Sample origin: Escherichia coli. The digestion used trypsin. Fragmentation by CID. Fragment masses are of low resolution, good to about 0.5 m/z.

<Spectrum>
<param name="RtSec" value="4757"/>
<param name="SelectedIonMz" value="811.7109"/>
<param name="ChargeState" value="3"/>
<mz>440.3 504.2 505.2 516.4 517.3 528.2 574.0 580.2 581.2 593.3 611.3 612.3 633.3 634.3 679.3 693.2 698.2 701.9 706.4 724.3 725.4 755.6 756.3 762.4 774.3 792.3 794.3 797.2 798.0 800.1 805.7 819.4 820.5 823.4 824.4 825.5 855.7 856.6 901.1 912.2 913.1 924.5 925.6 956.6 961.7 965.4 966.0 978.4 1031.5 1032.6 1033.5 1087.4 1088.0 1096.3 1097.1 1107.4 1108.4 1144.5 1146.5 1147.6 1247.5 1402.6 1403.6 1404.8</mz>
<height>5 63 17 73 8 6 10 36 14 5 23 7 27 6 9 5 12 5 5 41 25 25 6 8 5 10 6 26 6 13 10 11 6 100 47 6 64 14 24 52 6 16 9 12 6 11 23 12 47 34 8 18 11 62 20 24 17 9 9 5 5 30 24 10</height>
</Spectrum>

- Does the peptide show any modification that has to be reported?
  Affirmative: oxidation on M11 and oxidation on M20.

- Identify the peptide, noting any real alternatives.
  IEPGDVLVTDM[+15.9949]TDPDWEPIM[+15.9949]K - 99%

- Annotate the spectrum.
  {"504.2": "y4", "505.2": "y4 M+1", "516.4": "y8(2+)", "574.0": "y9(2+)", "593.3": "b6-H2O", "611.3": "b6", "612.3": "b6 M+1", "633.3": "y5", "634.3": "y5 M+1", "698.2": "y11(2+)", "701.9": "b13(2+)", "706.4": "b7-H2O", "724.3": "b7", "725.4": "b7 M+1", "755.6": "y12(2+)", "819.4": "y6", "820.5": "y6 M+1", "823.4": "b8", "824.4": "b8 M+1", "855.7": "y14(2+)", "901.1": "b16(2+)", "912.2": "y15(2+)", "924.5": "b9", "925.6": "b9 M+1", "956.6": "b17-H2O(2+)", "961.7": "y16(2+)", "965.4": "b17(2+)", "1031.5": "y8", "1032.6": "y8 M+1", "1096.3": "y19(2+)", "1144.5": "b20(2+)", "1146.5": "y9", "1147.6": "y9 M+1", "1247.5": "y10", "1402.6": "b13", "1403.6": "b13 M+1"}